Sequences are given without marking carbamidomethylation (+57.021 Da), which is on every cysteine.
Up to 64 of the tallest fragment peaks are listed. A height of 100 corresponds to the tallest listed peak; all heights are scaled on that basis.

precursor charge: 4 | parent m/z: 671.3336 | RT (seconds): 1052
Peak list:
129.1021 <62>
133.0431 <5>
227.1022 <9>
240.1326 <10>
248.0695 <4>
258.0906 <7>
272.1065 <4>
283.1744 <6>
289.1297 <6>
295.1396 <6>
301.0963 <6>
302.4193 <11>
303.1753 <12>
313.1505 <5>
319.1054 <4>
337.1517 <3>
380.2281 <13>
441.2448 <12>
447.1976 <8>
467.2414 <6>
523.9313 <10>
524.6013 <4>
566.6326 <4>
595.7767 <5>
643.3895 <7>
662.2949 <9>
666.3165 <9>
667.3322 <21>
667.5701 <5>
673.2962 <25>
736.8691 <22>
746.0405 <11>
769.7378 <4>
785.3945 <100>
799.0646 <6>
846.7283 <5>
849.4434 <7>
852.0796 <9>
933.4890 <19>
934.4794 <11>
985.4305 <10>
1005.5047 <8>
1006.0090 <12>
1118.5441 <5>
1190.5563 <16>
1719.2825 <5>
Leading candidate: KCSAPEPSQKPPGKPCPGLAYEQR, 0.99
Modified residues: only the fixed ones | Calculated mass: 2681.3054 Da | Precursor error: -0.0 ppm | Explained intensity: 72% | Bond coverage: 12 of 23 | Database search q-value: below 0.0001 | Protein match: Properdin (CFP, P27918) | Position in protein: 223-246 | Measured neutral mass: 2681.305 Da | Order not fixed by the main ion series: P5-E6, P7-Q9, P12-K14, P15-C16, P17-L19, A20-E22, Q23-R24
Peaks accounted for:
  303.18 y2 +QR
  666.32 y5 +AYE
  933.49 y8 +PGL
  467.24 y8^2
  1190.56 y10 +PC
  595.78 y10^2
  736.87 y13^2 +PGK
  785.39 y14^2 +P
  523.93 y14^3
  849.44 y15^2 +K
  566.63 y15^3
  1005.50 y18^2 +PSQ
  1118.54 y20^2 +PE
  746.04 y20^3
  769.74 y21^3 +A
  852.08 y23^3 +CS
  289.13 b2 +KC
  447.20 b4 +SA
  673.30 b6 +PE
  337.15 b6^2
  985.43 b9 +PSQ
  272.11 b2-NH3
  227.10 internal-PE
  248.07 internal-CS
  258.09 internal-PC
  283.17 internal-PGK
  295.14 internal-PSQ-H2O
  301.10 internal-CSA-H2O
  313.15 internal-PSQ
  319.11 internal-CSA
  380.23 internal-KPPG
  441.24 internal-PSQK
  133.04 immonium C(cam)
  1006.01 y18^2 iso1

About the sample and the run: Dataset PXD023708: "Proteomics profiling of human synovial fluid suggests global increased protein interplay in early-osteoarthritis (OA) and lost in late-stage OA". This one is from Homo sapiens. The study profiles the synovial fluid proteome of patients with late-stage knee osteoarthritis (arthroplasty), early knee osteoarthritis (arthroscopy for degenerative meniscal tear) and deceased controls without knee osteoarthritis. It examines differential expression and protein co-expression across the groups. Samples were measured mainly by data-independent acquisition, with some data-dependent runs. Sample details: material: synovial fluid; clinical group: knee osteoarthritis. The enzyme used for digestion was trypsin. Mass spectrometer Q Exactive HF-X, fragmentation HCD.